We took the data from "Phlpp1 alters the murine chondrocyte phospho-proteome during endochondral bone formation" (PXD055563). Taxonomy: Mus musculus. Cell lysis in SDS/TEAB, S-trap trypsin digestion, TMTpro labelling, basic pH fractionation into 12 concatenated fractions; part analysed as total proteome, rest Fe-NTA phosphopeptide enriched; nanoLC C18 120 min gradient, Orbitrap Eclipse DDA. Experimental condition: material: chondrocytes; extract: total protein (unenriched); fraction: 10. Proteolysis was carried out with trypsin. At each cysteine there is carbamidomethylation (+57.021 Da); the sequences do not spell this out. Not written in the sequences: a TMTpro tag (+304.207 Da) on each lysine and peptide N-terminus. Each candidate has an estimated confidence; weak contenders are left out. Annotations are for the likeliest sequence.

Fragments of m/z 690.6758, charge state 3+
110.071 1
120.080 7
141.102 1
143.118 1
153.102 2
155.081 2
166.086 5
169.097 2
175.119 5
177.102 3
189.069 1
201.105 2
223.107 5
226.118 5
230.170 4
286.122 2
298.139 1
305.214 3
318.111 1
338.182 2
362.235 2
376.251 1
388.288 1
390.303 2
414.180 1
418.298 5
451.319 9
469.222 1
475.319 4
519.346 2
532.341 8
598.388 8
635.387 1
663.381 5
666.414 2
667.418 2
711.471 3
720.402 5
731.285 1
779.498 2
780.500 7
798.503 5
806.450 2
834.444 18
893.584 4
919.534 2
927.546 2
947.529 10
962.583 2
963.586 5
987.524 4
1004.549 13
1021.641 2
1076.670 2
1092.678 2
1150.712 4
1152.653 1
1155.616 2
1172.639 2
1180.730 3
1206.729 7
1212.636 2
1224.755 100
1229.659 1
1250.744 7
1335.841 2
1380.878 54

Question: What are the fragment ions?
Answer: imm F 120.08, y1 166.09, y2 223.11, int(GPA) 226.12, tag ion 305.21, int(GME) 318.11, b1 362.24, int(PAGMG) 414.18, b2 475.32, b3 532.34, a4 635.39, b4 663.38, b5 720.40, a6 806.45, b6 834.44, a7 919.53, b7 947.53, b8-NH3 987.52, b8 1004.55, b10-NH3 1155.62, b10 1172.64, b11-NH3 1212.64, b11 1229.66

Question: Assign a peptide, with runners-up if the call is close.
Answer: GIGMGNLGPAGMGMEGIGF 99%

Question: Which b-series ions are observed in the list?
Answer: b1, b2, b3, b4, b5, b6, b7, b8, b10 and b11.

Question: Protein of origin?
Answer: Heterogeneous nuclear ribonucleoprotein M (Hnrnpm, Q9D0E1), residues 322 to 340.

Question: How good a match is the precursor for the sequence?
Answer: Taking 690.6762 as the calculated m/z, the error equals -0.6 ppm.